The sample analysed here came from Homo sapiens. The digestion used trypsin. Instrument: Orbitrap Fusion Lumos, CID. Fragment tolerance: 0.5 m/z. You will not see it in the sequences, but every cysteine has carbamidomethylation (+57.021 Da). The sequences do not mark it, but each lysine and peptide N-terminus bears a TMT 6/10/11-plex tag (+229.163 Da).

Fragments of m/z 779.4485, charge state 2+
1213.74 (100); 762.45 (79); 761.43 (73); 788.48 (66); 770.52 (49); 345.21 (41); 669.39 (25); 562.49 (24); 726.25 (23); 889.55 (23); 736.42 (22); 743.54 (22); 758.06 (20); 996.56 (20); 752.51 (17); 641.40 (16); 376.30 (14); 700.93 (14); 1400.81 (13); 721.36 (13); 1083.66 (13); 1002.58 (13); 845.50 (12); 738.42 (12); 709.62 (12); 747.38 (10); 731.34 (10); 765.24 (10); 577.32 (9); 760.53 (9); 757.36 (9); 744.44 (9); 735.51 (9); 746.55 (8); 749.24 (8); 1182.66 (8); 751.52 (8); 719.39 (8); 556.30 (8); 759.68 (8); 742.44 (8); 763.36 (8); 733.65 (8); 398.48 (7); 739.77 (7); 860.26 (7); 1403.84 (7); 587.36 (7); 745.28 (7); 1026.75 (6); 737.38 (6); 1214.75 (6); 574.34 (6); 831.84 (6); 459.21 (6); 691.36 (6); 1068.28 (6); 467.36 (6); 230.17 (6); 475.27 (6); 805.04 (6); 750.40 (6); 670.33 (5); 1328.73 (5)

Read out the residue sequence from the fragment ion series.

The precursor is at m/z 779.4485, its charge is 2+, and its neutral mass is 1556.882 Da.

With water plus a proton (19.018) as the starting point, the y ladder from the C-terminus reads:
y1 376.30: +357.28 = K(+229.16)
y2 475.27: +98.97 = V
y3 562.49: +87.22 = S
y4 691.36: +128.87 = E
y5 788.48: +97.12 = P
y6 889.55: +101.07 = T
y7 1002.58: +113.03 = L/I
y9 1213.74: +211.16 = a gap (could be N + P, in either order)
Spacing between the final y ion and MH+: 344.15 = D with the terminal +229.16

The b-ion series, read from the N-terminus, with a start of 1.007 (one proton):
b1 345.21: +344.20 = D with the terminal +229.16
b3 556.30: +211.09 = a gap (could be N + P, in either order)
b4 669.39: +113.09 = L/I
b? 996.56: +327.17 = a gap that this step does not resolve
b? 1083.66: +87.10 = S
b? 1182.66: +99.00 = V
Between the last b ion and the whole peptide (MH+ - H2O): 357.22 = K(+229.16)

Putting the steps together: D<211.09>LTPESVK. This is not a full sequence. I and L are not distinguished.

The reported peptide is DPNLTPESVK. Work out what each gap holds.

Gap 211.09 -> PN (211.096)
The whole peptide comes to 1556.882 Da, against 1556.882 measured.

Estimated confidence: 99%
Assigned peaks:
* 345.21 = b1
* 376.30 = y1
* 475.27 = y2
* 556.30 = b3
* 562.49 = y3
* 641.40 = a4
* 669.39 = b4
* 670.33 = b4+i
* 691.36 = y4
* 742.44 = a5
* 752.51 = b5-H2O
* 770.52 = parent-H2O^2
* 788.48 = y5
* 889.55 = y6
* 996.56 = b7
* 1002.58 = y7
* 1083.66 = b8
* 1182.66 = b9
* 1213.74 = y9
* 1214.75 = y9+i